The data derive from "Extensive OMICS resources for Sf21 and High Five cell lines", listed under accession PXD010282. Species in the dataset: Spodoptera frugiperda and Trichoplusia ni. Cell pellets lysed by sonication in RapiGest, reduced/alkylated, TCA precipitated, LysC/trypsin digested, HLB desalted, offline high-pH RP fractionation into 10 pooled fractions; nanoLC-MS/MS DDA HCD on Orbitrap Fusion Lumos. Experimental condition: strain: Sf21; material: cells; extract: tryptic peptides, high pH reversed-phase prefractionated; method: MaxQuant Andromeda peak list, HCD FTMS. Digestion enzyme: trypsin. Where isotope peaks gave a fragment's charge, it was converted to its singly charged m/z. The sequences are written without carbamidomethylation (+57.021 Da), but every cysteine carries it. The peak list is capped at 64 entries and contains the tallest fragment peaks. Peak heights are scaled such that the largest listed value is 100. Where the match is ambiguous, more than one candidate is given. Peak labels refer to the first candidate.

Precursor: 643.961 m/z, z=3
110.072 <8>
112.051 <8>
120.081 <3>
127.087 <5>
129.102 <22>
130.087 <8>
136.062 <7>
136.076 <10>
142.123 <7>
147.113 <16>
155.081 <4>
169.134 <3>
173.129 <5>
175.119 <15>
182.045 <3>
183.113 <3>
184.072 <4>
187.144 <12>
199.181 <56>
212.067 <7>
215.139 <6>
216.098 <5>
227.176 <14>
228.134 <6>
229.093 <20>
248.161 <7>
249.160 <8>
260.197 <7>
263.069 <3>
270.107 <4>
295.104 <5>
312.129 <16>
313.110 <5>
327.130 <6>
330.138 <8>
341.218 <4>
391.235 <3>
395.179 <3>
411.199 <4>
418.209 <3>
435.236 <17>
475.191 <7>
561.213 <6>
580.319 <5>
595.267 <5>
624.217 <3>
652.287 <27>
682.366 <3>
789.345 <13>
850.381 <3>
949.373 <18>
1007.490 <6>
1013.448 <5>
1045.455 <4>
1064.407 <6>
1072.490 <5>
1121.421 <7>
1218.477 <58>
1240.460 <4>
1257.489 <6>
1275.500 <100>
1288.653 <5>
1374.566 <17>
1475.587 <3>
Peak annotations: imm(H) at 110.072, int. GP-CO at 127.087, imm(Y) at 136.076, int. GP at 155.081, y(1) at 175.119, a(2) at 199.181, int. NT at 216.098, b(2) at 227.176, int. IN at 228.134, int. NN at 229.093, int. PGD at 270.107, int. GPGD at 327.130, b(3) at 341.218, y(6) 2+ at 395.179, y(3)-NH3 at 418.209, y(3) at 435.236, y(7) 2+ at 475.191, y(9) 2+ at 561.213, y(4) at 595.267, int. PGDCHG at 624.217, y(5) at 652.287, y(6) at 789.345, y(7) at 949.373, y(8) at 1064.407, y(9) at 1121.421, y(10) at 1218.477, y(11)-H2O at 1257.489, y(11) at 1275.500, y(12) at 1374.566
Best hit: IINNTVGPGDCHGCPYR
ID confidence: high
Molecular formula: C80H124N26O26S2
Share of listed intensity explained: 67%
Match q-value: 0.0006
Observed mass: 1928.861 Da